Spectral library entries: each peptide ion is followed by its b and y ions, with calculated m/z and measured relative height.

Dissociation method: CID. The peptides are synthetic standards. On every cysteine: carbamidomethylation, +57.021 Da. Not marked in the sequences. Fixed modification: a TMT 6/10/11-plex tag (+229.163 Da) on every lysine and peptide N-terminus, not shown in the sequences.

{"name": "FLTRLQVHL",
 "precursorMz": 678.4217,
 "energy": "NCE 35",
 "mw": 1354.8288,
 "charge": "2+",
 "msms": [[269.161, 99, "y2+"], [368.229, 25, "y3+"], [374.239, 12, "b4++"], [377.239, 86, "b1+"], [490.323, 74, "b2+"], [494.811, 161, "b6++"], [496.288, 12, "y4+"], [544.345, 136, "b7++"], [591.370, 86, "b3+"], [609.372, 37, "y5+"], [612.874, 1000, "b8++"], [747.471, 37, "b4+"], [765.473, 25, "y6+"], [860.556, 37, "b5+"], [866.521, 86, "y7+"], [979.605, 136, "y8+"], [988.614, 86, "b6+"], [1087.682, 185, "b7+"]]}

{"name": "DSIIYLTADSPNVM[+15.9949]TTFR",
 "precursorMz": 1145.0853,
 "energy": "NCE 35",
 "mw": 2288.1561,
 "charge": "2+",
 "msms": [[345.197, 53, "b1+"], [423.235, 26, "y3+"], [432.229, 105, "b2+"], [524.283, 26, "y4+"], [545.313, 197, "b3+"], [592.274, 26, "y10++"], [658.397, 329, "b4+"], [671.318, 26, "y5+"], [734.859, 13, "y13++"], [770.387, 79, "y6+"], [816.390, 26, "y14++"], [821.461, 316, "b5+"], [872.932, 66, "y15++"], [884.429, 53, "y7+"], [929.474, 26, "y16++"], [934.545, 447, "b6+"], [972.990, 79, "y17++"], [981.482, 276, "y8+"], [1035.592, 211, "b7+"], [1068.514, 1000, "y9+"], [1106.630, 132, "b8+"], [1183.541, 197, "y10+"], [1221.656, 987, "b9+"], [1254.578, 197, "y11+"], [1308.688, 171, "b10+"], [1355.626, 368, "y12+"], [1405.741, 39, "b11+"], [1468.710, 184, "y13+"], [1519.784, 13, "b12+"], [1618.853, 66, "b13+"], [1631.773, 105, "y14+"], [1744.857, 39, "y15+"], [1765.888, 26, "b14+"], [1944.974, 66, "y17+"]]}

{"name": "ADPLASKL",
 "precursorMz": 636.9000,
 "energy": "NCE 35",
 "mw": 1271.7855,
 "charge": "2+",
 "msms": [[301.207, 70, "b1+"], [416.234, 1000, "b2+"], [489.360, 30, "y2+"], [571.353, 160, "b7++"], [576.392, 70, "y3+"], [626.371, 20, "b4+"], [647.429, 50, "y4+"], [697.408, 40, "b5+"], [760.513, 10, "y5+"], [784.440, 10, "b6+"], [857.566, 970, "y6+"], [972.593, 60, "y7+"]]}

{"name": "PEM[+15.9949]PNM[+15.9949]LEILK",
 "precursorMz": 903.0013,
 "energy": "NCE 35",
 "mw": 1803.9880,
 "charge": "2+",
 "msms": [[376.276, 688, "y1+"], [456.266, 229, "b2+"], [489.360, 167, "y2+"], [553.328, 21, "y7++"], [601.854, 104, "y8++"], [602.444, 104, "y3+"], [603.301, 688, "b3+"], [675.372, 42, "y9++"], [700.354, 62, "b4+"], [731.486, 104, "y4+"], [844.570, 104, "y5+"], [991.606, 83, "y6+"], [1074.516, 208, "b7+"], [1202.702, 1000, "y8+"], [1203.559, 417, "b8+"], [1316.643, 312, "b9+"], [1429.727, 354, "b10+"]]}

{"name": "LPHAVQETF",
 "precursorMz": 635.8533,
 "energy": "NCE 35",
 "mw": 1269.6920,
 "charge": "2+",
 "msms": [[267.134, 47, "y2+"], [324.705, 163, "b4++"], [343.254, 128, "b1+"], [374.239, 140, "b5++"], [396.177, 23, "y3+"], [438.269, 512, "b6++"], [440.307, 35, "b2+"], [502.790, 1000, "b7++"], [524.235, 93, "y4+"], [553.314, 674, "b8++"], [577.366, 198, "b3+"], [623.304, 23, "y5+"], [648.403, 163, "b4+"], [694.341, 23, "y6+"], [747.471, 616, "b5+"], [875.530, 151, "b6+"], [928.452, 105, "y8+"], [1004.573, 47, "b7+"]]}

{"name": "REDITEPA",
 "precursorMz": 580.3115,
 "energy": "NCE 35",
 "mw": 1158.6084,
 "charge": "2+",
 "msms": [[187.108, 120, "y2+"], [316.150, 200, "y3+"], [372.216, 30, "b4++"], [386.271, 20, "b1+"], [422.740, 100, "b5++"], [487.261, 1000, "b6++"], [515.314, 30, "b2+"], [530.282, 30, "y5+"], [535.788, 170, "b7++"], [630.341, 160, "b3+"], [743.425, 40, "b4+"], [844.473, 50, "b5+"], [973.515, 370, "b6+"]]}